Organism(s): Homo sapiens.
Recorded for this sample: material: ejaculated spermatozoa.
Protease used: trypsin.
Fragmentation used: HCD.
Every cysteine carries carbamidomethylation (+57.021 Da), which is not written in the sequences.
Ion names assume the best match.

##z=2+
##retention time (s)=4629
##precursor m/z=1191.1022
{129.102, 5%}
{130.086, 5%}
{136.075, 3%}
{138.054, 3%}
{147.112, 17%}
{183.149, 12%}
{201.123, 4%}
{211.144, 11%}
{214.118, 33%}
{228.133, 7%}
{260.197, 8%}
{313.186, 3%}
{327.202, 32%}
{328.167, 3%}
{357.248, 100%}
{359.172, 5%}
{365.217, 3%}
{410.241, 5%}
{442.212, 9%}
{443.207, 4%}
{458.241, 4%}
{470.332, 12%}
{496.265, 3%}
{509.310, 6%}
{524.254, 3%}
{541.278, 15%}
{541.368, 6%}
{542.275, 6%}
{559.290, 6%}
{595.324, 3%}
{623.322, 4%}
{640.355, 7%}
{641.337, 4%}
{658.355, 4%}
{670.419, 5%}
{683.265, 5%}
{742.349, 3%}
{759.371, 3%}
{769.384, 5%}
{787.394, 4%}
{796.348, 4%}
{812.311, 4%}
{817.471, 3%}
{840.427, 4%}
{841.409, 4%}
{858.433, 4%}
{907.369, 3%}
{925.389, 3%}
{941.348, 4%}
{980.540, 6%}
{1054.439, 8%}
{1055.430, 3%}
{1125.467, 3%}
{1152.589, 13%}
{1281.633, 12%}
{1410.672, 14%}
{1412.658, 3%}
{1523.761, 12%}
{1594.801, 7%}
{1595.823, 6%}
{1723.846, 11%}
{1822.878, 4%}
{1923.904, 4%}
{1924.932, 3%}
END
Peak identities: 147.11 -> y1 | 260.20 -> y2 | 357.25 -> y3 | 470.33 -> y4 | 541.37 -> y5 | 670.42 -> y6 | 817.47 -> y7 | 980.54 -> y8 | 1152.59 -> y10 | 1281.63 -> y11 | 1410.67 -> y12 | 1523.76 -> y13 | 1594.80 -> y14 | 1723.85 -> y15 | 214.12 -> b2 | 327.20 -> b3 | 458.24 -> b4 | 559.29 -> b5 | 658.36 -> b6 | 787.39 -> b7 | 858.43 -> b8 | 129.10 -> y1-H2O | 130.09 -> y1-NH3 | 541.28 -> b5-H2O | 641.34 -> b6-NH3 | 769.38 -> b7-H2O | 840.43 -> b8-H2O | 841.41 -> b8-NH3 | 183.15 -> internal IP-CO | 201.12 -> internal TV | 211.14 -> internal IP | 228.13 -> internal NL | 359.17 -> internal NLM | 136.08 -> imm Y
Interpretation: VNLMTVEALEEGDYFEAIPLK [confident, 99%]
Formula: C108H169N23O35S; Calculated monoisotopic mass: 2380.1872 Da; Error: +1.1 ppm; Bonds covered: 18 of 20; Source protein: Calmin (CLMN, Q96JQ2); Location: 542-562; Observed mass: 2380.190 Da; Residues the ladder does not order: V1-N2, G12-D13